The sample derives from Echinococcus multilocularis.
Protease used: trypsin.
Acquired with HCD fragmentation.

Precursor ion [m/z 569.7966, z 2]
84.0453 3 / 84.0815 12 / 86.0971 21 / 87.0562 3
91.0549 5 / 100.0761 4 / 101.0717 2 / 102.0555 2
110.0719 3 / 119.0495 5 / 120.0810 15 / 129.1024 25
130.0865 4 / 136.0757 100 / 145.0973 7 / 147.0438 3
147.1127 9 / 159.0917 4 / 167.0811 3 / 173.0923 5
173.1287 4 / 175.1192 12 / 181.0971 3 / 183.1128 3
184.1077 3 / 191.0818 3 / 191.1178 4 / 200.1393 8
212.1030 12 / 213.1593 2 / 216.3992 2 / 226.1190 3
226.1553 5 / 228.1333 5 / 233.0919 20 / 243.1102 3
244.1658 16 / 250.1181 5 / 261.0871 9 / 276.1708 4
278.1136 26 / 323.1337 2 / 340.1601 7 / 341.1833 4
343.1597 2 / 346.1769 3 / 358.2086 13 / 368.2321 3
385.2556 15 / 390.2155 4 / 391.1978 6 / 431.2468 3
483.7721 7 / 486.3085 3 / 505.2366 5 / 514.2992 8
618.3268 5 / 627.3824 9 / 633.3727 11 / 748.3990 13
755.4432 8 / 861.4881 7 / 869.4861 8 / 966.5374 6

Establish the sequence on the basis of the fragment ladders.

The precursor sits at m/z 569.7966 with charge 2+, so the neutral mass is 1137.579 Da.

y ladder (C-terminus first), start = water + proton (19.018):
y1 147.1127: +128.0949 = K
y2 244.1658: +97.0531 = P
y3 358.2086: +114.0428 = N
y4 486.3085: +128.0999 = K
y5 633.3727: +147.0642 = F
y6 748.3990: +115.0263 = D
y7 861.4881: +113.0891 = L/I
Last y -> MH+ (whole peptide): 277.10 = a gap that could be N + Y

The b ions, taken from the N-terminus, build up from a proton (1.007):
b2 278.1136: +277.1063 = a gap that could be N + Y
b3 391.1978: +113.0842 = L/I

These singly charged ions give only part of the sequence: <gap 277.1063>LDFKNPK. I and L are not distinguished.

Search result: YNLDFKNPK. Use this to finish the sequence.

277.1063 Da is YN, whose residues add up to 277.106.
Total: 1137.582 Da calculated, 1137.579 Da from the precursor.

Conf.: confident
Peaks accounted for:
147.1127,y1+
244.1658,y2+
358.2086,y3+
486.3085,y4+
633.3727,y5+
748.3990,y6+
861.4881,y7+
431.2468,y7++
278.1136,b2+
391.1978,b3+
129.1024,y1-H2O+
130.0865,y1-NH3+
226.1553,y2-H2O+
341.1833,y3-NH3+
261.0871,b2-NH3+
250.1181,a2+
184.1077,NP-CO internal
200.1393,NL-CO internal
212.1030,NP internal
228.1333,NL internal
276.1708,FK internal
343.1597,NLD internal
390.2155,FKN internal
84.0815,imm K-NH3
86.0971,imm L/I
87.0562,imm N
120.0810,imm F
136.0757,imm Y